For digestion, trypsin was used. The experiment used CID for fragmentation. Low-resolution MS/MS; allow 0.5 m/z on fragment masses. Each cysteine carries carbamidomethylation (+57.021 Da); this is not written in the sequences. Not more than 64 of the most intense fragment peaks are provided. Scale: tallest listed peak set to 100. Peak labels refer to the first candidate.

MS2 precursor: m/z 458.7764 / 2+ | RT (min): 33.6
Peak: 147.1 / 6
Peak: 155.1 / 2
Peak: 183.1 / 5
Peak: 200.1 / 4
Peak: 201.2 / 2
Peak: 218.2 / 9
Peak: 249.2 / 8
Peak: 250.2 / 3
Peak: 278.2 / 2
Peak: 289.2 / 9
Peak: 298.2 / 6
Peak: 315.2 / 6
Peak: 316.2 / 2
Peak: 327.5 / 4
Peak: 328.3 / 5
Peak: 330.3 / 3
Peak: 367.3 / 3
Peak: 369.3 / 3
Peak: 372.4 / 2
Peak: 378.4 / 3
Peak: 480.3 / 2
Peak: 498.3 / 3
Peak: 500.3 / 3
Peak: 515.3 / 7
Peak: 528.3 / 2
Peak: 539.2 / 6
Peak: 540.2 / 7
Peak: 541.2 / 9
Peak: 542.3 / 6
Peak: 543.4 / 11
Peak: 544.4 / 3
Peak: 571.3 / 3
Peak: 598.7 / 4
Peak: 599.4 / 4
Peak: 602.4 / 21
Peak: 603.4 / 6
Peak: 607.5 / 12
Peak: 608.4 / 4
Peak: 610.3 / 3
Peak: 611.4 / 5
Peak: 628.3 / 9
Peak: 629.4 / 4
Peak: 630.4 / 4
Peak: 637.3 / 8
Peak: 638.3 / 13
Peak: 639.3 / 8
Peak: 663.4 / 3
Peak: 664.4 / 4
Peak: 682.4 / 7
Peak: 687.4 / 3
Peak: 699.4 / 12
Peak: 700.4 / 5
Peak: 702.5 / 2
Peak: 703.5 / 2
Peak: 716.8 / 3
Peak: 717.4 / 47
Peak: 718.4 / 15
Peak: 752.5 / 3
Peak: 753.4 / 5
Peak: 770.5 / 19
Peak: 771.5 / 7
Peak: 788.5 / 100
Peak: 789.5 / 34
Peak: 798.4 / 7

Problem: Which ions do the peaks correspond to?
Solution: 147.1: y1 +K | 218.2: y2 +A | 289.2: y3 +A | 602.4: y6 +SLI | 717.4: y7 +D | 788.5: y8 +A | 315.2: b3 +KAD | 628.3: b6 +SLI | 699.4: b7 +A | 770.5: b8 +A | 183.1: b2-NH3 | 298.2: b3-NH3 | 610.3: b6-H2O | 611.4: b6-NH3 | 682.4: b7-NH3 | 752.5: b8-H2O | 753.4: b8-NH3 | 603.4: y6 M+1 | 629.4: b6 M+1 | 718.4: y7 M+1 | 789.5: y8 M+1

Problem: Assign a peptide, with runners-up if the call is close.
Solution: KADSLIAAK
How sure: 0.99

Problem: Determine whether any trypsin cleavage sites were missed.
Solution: 1, on the C-terminal side of K1.